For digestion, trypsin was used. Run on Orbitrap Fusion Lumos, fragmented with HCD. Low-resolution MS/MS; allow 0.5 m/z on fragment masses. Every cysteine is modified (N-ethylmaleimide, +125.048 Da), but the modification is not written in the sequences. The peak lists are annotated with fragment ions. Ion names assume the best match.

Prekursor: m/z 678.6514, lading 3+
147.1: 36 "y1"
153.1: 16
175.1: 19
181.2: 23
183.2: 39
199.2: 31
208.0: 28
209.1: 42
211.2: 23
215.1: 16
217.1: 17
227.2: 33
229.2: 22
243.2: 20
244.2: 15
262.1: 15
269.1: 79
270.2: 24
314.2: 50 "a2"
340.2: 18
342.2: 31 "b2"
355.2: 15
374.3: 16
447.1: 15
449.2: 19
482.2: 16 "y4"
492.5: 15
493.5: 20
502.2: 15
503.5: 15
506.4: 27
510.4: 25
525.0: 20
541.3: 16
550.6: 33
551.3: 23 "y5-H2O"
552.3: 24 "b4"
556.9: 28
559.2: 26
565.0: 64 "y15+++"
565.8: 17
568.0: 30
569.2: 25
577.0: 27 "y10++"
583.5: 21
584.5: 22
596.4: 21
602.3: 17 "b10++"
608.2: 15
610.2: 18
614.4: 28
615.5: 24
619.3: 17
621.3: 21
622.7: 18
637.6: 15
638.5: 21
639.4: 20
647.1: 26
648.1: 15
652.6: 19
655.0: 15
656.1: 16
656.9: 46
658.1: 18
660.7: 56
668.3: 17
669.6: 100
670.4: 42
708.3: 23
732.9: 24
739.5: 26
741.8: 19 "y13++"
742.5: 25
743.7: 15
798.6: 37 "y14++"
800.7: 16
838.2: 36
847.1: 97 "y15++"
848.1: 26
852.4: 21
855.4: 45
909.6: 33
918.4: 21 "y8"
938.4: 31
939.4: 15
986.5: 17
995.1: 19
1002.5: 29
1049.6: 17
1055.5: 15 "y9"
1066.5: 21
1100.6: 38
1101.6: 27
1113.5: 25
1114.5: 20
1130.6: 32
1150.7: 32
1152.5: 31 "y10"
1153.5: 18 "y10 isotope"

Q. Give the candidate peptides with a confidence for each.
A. {"CLPIESNPHSFDSPHTK": "99%"}

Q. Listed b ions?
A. b2, b4 and b10.

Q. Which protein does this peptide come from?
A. Activating signal cointegrator 1 complex subunit 3 (ASCC3, Q8N3C0, Homo sapiens), residues 1874 to 1890.

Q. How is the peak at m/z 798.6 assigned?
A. m/z: 798.6 | Ion: y14++ | Description: the last 14 residues (IESNPHSFDSPHTK), charge 2+